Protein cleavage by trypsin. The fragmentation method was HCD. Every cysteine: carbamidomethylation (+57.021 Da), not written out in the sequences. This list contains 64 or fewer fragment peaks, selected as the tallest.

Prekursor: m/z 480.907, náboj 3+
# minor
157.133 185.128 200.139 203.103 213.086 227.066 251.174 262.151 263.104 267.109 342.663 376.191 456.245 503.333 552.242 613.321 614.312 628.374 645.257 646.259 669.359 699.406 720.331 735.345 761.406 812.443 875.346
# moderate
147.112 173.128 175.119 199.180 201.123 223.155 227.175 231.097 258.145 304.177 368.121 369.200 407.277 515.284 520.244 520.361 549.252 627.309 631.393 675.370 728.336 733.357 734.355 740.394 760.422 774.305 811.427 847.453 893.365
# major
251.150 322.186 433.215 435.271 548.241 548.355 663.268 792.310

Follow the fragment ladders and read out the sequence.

The precursor has m/z 480.907 and charge 3+, which gives a neutral mass of 1439.699 Da.

y series from the C-terminal end, starting value H2O + H+ (19.018):
y1 175.119: +156.101 = R
y2 262.151: +87.032 = S
y3 376.191: +114.040 = N
y4 433.215: +57.024 = G
y5 548.241: +115.026 = D
y6 663.268: +115.027 = D
y7 792.310: +129.042 = E
y8 893.365: +101.055 = T
Last y ion to whole peptide (MH+): 547.34 = an unread stretch

b-ion series, N-terminus onward, starting at 1.007 (a proton):
b2 251.150: +250.143 = possibly H + L/I (order not shown)
b3 322.186: +71.036 = A
b4 435.271: +113.085 = L/I
b5 548.355: +113.084 = L/I

That gives {250.143}ALLTEDDGNSR; these steps do not settle the rest. L = Leu or Ile.

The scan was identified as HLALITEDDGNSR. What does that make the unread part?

250.143 Da is HL, whose residues add up to 250.143.
Total: 1439.700 Da calculated, 1439.699 Da from the precursor.

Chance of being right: 0.99
Peak identities:
| m/z | ion |
|---|---|
| 175.119 | y1 |
| 262.151 | y2 |
| 376.191 | y3 |
| 433.215 | y4 |
| 548.241 | y5 |
| 663.268 | y6 |
| 792.310 | y7 |
| 893.365 | y8 |
| 251.150 | b2 |
| 322.186 | b3 |
| 435.271 | b4 |
| 548.355 | b5 |
| 645.257 | y6-H2O |
| 774.305 | y7-H2O |
| 875.346 | y8-H2O |
| 304.177 | b3-H2O |
| 631.393 | b6-H2O |
| 223.155 | a2 |
| 407.277 | a4 |
| 520.361 | a5 |
| 157.133 | internal LA-CO |
| 185.128 | internal LA |
| 199.180 | internal LI-CO |
| 203.103 | internal TE-CO |
| 213.086 | internal TE-H2O |
| 227.175 | internal LI |
| 231.097 | internal TE |
Another precursor seems to contribute: KLGESIAIDDHIK (3+), giving y1 147.112, b5 515.284, y5 627.309, b7 699.406, y6 740.394, y7 811.427